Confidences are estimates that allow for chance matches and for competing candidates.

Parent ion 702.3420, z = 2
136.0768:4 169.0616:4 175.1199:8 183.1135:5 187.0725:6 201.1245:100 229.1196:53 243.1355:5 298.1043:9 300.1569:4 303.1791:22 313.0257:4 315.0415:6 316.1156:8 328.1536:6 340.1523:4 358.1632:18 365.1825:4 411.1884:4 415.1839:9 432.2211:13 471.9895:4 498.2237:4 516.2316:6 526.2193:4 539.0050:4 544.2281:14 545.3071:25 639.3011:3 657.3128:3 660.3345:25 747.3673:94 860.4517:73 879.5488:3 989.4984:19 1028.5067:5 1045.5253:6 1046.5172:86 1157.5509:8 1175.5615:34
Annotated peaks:
* 175.1199 = y1 +R
* 303.1791 = y2 +Q
* 432.2211 = y3 +E
* 545.3071 = y4 +L
* 660.3345 = y5 +D
* 747.3673 = y6 +S
* 860.4517 = y7 +L
* 989.4984 = y8 +Q[Deamidated]
* 1046.5172 = y9 +G
* 1175.5615 = y10 +E
* 229.1196 = b2 +DL
* 358.1632 = b3 +E
* 415.1839 = b4 +G
* 544.2281 = b5 +Q[Deamidated]
* 657.3128 = b6 +L
* 365.1825 = y6-H2O++
* 1028.5067 = y9-H2O
* 1157.5509 = y10-H2O
* 340.1523 = b3-H2O
* 526.2193 = b5-H2O
* 639.3011 = b6-H2O
* 201.1245 = a2
* 516.2316 = a5
* 169.0616 = EG-H2O internal
* 187.0725 = EG internal
* 243.1355 = LE internal
* 298.1043 = EGQ[Deamidated]-H2O internal
* 300.1569 = LEG internal
* 316.1156 = EGQ[Deamidated] internal
Putative peptide: DLEGQ[Deamidated]LSDLEQR (99%)
Mods: deamidation on Q5; Elemental formula: C57H94N16O25; Calculated monoisotopic mass: 1402.6576 Da; Error: +8.4 ppm; Intensity explained: 93%; Bonds covered: 10 of 11; Source protein: Homer protein homolog 1 (HOMER1, Q86YM7); Location: 300-311; Organism: Homo sapiens

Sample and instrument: The sample was prepared from Homo sapiens. The proteins were cleaved with trypsin. Fragmented using HCD.